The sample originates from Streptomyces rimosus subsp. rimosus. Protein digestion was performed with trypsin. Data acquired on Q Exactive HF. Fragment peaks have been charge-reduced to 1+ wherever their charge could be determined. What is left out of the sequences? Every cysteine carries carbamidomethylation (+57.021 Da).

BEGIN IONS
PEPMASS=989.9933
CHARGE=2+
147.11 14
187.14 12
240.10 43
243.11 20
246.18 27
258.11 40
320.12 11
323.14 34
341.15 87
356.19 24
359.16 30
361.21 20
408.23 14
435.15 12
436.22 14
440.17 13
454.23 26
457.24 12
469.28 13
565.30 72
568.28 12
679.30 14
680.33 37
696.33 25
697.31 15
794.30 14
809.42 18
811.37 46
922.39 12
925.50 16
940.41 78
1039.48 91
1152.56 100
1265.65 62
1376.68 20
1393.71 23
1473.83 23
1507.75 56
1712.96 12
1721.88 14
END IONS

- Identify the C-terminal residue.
  Lysine, symbol K.

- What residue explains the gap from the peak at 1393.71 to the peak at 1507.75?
  Gap: 114.04 | Match: asparagine (N) | Residue mass: 114.04

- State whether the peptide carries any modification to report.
  None to report.

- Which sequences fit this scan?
  EQTLNQLLVEMDGFDVK - confident

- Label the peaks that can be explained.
    147.11 y1+
  246.18 y2+
  361.21 y3+
  565.30 y5+
  680.33 y6+
  811.37 y7+
  940.41 y8+
  1039.48 y9+
  1152.56 y10+
  1265.65 y11+
  1393.71 y12+
  1507.75 y13+
  1721.88 y15+
  258.11 b2+
  359.16 b3+
  1376.68 y12-NH3+
  240.10 b2-H2O+
  341.15 b3-H2O+
  454.23 b4-H2O+
  568.28 b5-H2O+
  696.33 b6-H2O+
  697.31 b6-NH3+
  809.42 b7-H2O+
  243.11 internal-NQ
  320.12 internal-DGF
  356.19 internal-LNQ
  435.15 internal-DGFD
  457.24 internal-QTLN
  469.28 internal-LNQL

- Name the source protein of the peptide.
  ATP-dependent zinc metalloprotease FtsH (ftsH1, A0ABY3Z1S7), residues 291 to 307.